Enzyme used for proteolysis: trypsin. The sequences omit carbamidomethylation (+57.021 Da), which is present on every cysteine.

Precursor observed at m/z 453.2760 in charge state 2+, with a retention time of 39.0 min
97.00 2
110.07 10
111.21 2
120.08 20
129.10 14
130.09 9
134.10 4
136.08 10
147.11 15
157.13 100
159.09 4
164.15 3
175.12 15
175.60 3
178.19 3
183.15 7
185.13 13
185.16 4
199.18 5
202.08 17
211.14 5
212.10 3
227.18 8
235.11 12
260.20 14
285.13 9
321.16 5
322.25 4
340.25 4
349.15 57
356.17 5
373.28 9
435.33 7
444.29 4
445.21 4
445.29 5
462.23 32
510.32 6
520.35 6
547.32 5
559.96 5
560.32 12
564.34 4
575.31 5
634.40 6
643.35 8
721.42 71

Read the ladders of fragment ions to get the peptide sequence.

The neutral mass is 904.537 Da for the 2+ precursor at m/z 453.2760.

From a start of water plus a proton (19.018), the y ions read from the C-terminal end:
y1 147.11: +128.09 = K
y2 260.20: +113.09 = L/I
y3 373.28: +113.08 = L/I
y4 520.35: +147.07 = F
y5 634.40: +114.05 = N
y6 721.42: +87.02 = S
Taking the last y ion from MH+ leaves 184.12 = maybe A + L/I; order not shown

Sequence with mass gaps: (184.12 Da)SNFLLK. Any L could be I.

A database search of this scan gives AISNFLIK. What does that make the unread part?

- AI: calculated 184.121, observed 184.12
Calculated mass 904.538 Da; observed 904.537 Da.

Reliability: high
Interpreted peaks:
147.11 y(1)
260.20 y(2)
373.28 y(3)
520.35 y(4)
634.40 y(5)
721.42 y(6)
185.13 b(2)
129.10 y(1)-H2O
130.09 y(1)-NH3
157.13 a(2)
199.18 int LI-CO
202.08 int SN
227.18 int LI
349.15 int SNF
462.23 int ISNF
120.08 imm F